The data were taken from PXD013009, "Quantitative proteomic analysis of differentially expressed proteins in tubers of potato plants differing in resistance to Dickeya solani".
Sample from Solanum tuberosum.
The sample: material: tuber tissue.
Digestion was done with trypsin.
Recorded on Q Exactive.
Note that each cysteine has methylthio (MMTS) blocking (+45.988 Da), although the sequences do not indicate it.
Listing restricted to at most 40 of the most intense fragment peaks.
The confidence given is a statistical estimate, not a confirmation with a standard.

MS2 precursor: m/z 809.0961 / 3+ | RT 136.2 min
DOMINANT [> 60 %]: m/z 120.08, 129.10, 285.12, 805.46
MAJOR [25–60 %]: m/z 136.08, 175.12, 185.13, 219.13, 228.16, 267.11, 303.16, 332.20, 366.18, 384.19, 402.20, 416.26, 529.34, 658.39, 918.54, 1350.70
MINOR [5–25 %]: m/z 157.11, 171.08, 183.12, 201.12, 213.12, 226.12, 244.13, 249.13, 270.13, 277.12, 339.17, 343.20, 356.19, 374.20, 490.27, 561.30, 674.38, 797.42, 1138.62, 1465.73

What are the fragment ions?
175.12 = y1 +R | 416.26 = y3 +LQ | 529.34 = y4 +I | 658.39 = y5 +E | 805.46 = y6 +F | 918.54 = y7 +L | 1138.62 = y9 +GY | 1350.70 = y11 +PD | 1465.73 = y12 +D | 797.42 = y13²⁺ +K | 157.11 = y1-H2O | 561.30 = y9-NH3²⁺ | 384.19 = b5-H2O | 244.13 = int KD | 332.20 = int IAF | 343.20 = int VKD | 490.27 = int FVKD | 120.08 = imm F | 136.08 = imm Y

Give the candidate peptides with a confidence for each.
GGSTVIAFVKDPDGYLFEILQR
Estimated confidence: 0.99
Not ruled out: none in contention

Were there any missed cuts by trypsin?
The number of missed sites is 1: after K10.

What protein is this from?
Lactoylglutathione lyase (KY290_014724, A0ABQ7VS58), residues 196 to 217; it is shared, with other genes numbering 1.

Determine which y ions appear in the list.
y1, y3, y4, y5, y6, y7, y9, y11, y12 and y13.